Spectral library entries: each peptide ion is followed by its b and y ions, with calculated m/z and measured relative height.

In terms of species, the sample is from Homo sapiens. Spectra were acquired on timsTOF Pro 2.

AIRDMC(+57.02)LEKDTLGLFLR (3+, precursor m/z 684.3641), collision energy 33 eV
MZ=341.230|INT=4284 = b(3),
MZ=374.167|INT=649 = b(6)²⁺,
MZ=430.710|INT=4091 = b(7)²⁺,
MZ=435.271|INT=1493 = y(3),
MZ=456.257|INT=6493 = b(4),
MZ=531.819|INT=5649 = y(9)²⁺,
MZ=548.355|INT=2467 = y(4),
MZ=559.278|INT=6816 = b(9)²⁺,
MZ=587.297|INT=3635 = b(5),
MZ=605.377|INT=9999 = y(5),
MZ=616.792|INT=3767 = b(10)²⁺,
MZ=667.316|INT=5454 = b(11)²⁺,
MZ=718.461|INT=6103 = y(6),
MZ=732.898|INT=649 = y(12)²⁺,
MZ=747.328|INT=3830 = b(6),
MZ=752.368|INT=844 = b(13)²⁺,
MZ=798.418|INT=1559 = y(13)²⁺,
MZ=808.910|INT=3442 = b(14)²⁺,
MZ=819.509|INT=3506 = y(7),
MZ=860.412|INT=3181 = b(7),
MZ=934.536|INT=5258 = y(8),
MZ=989.454|INT=4416 = b(8),
MZ=1062.631|INT=3310 = y(9),
MZ=1117.549|INT=5063 = b(9),
MZ=1191.673|INT=714 = y(10)

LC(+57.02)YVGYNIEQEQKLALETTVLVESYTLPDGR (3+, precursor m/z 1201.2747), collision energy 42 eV
MZ=437.185|INT=1904 = b(3),
MZ=444.220|INT=9999 = y(4),
MZ=557.304|INT=7426 = y(5),
MZ=568.783|INT=3332 = y(10)²⁺,
MZ=593.275|INT=4665 = b(5),
MZ=658.352|INT=952 = y(6),
MZ=821.415|INT=2190 = y(7),
MZ=905.446|INT=3618 = b(15)²⁺,
MZ=908.447|INT=2856 = y(8),
MZ=1037.490|INT=1428 = y(9),
MZ=1077.033|INT=3047 = b(18)²⁺,
MZ=1136.558|INT=4189 = y(10),
MZ=1177.091|INT=2666 = b(20)²⁺,
MZ=1233.633|INT=2856 = b(21)²⁺,
MZ=1249.642|INT=952 = y(11),
MZ=1283.167|INT=1999 = b(22)²⁺,
MZ=1310.179|INT=7236 = y(23)²⁺,
MZ=1347.688|INT=4951 = b(23)²⁺,
MZ=1348.711|INT=4665 = y(12),
MZ=1366.721|INT=2475 = y(24)²⁺,
MZ=1449.758|INT=952 = y(13),
MZ=1523.260|INT=3142 = b(26)²⁺,
MZ=1533.785|INT=2666 = y(27)²⁺,
MZ=1550.806|INT=1999 = y(14),
MZ=1579.802|INT=3903 = b(27)²⁺

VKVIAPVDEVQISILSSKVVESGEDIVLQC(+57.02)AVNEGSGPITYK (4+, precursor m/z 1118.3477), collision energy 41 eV
MZ=310.176|INT=2856 = y(2),
MZ=311.184|INT=2856 = y(5)²⁺,
MZ=327.239|INT=8691 = b(3),
MZ=411.224|INT=9999 = y(3),
MZ=440.323|INT=4404 = b(4),
MZ=511.360|INT=2739 = b(5),
MZ=621.361|INT=5595 = y(5),
MZ=678.382|INT=2619 = y(6),
MZ=689.901|INT=1190 = b(13)²⁺,
MZ=746.443|INT=6547 = b(14)²⁺,
MZ=762.362|INT=5356 = y(14)²⁺,
MZ=765.414|INT=3571 = y(7),
MZ=822.436|INT=1190 = y(8),
MZ=951.478|INT=3691 = y(9),
MZ=954.064|INT=6786 = b(18)²⁺,
MZ=1050.619|INT=3452 = b(10),
MZ=1053.133|INT=2739 = b(20)²⁺,
MZ=1065.521|INT=3332 = y(10),
MZ=1117.654|INT=7738 = b(21)²⁺,
MZ=1119.041|INT=2739 = y(21)²⁺,
MZ=1161.170|INT=2380 = b(22)²⁺,
MZ=1164.589|INT=4643 = y(11),
MZ=1235.627|INT=1190 = y(12),
MZ=1311.715|INT=1548 = b(25)²⁺,
MZ=1368.257|INT=1190 = b(26)²⁺,
MZ=1390.195|INT=1190 = y(26)²⁺,
MZ=1395.657|INT=2500 = y(13),
MZ=1417.792|INT=2856 = b(27)²⁺,
MZ=1474.334|INT=3452 = b(28)²⁺,
MZ=1523.716|INT=1190 = y(14),
MZ=1538.363|INT=4167 = b(29)²⁺

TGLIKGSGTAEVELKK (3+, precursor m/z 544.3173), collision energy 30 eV
MZ=272.160|INT=2685 = b(3),
MZ=275.208|INT=2971 = y(2),
MZ=385.245|INT=2342 = b(4),
MZ=388.292|INT=5712 = y(3),
MZ=408.235|INT=1428 = b(9)²⁺,
MZ=408.745|INT=3142 = y(7)²⁺,
MZ=508.275|INT=1658 = b(11)²⁺,
MZ=513.340|INT=1600 = b(5),
MZ=517.334|INT=2685 = y(4),
MZ=531.295|INT=1828 = y(10)²⁺,
MZ=559.806|INT=571 = y(11)²⁺,
MZ=570.361|INT=2285 = b(6),
MZ=616.403|INT=9999 = y(5),
MZ=623.854|INT=1943 = y(12)²⁺,
MZ=657.393|INT=4628 = b(7),
MZ=680.396|INT=2285 = y(13)²⁺,
MZ=714.414|INT=3200 = b(8),
MZ=736.938|INT=2457 = y(14)²⁺,
MZ=745.445|INT=3713 = y(6),
MZ=765.448|INT=2514 = y(15)²⁺,
MZ=815.462|INT=571 = b(9),
MZ=816.483|INT=4228 = y(7),
MZ=886.499|INT=685 = b(10),
MZ=974.552|INT=1714 = y(9),
MZ=1015.542|INT=1200 = b(11),
MZ=1061.584|INT=571 = y(10),
MZ=1114.610|INT=800 = b(12),
MZ=1118.605|INT=1257 = y(11),
MZ=1243.653|INT=1142 = b(13),
MZ=1246.700|INT=571 = y(12)

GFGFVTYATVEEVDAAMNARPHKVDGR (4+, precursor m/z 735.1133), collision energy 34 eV
MZ=232.140|INT=9999 = y(2),
MZ=409.187|INT=2264 = b(4),
MZ=482.775|INT=4528 = y(8)²⁺,
MZ=508.255|INT=5283 = b(5),
MZ=640.836|INT=7548 = y(11)²⁺,
MZ=676.354|INT=1887 = y(12)²⁺,
MZ=769.386|INT=9809 = y(14)²⁺,
MZ=772.366|INT=2264 = b(7),
MZ=818.920|INT=7924 = y(15)²⁺,
MZ=883.442|INT=9242 = y(16)²⁺,
MZ=947.963|INT=2829 = y(17)²⁺,
MZ=997.497|INT=4716 = y(18)²⁺,
MZ=1048.021|INT=6415 = y(19)²⁺,
MZ=1083.540|INT=2075 = y(20)²⁺,
MZ=1165.071|INT=9433 = y(21)²⁺,
MZ=1215.595|INT=1887 = y(22)²⁺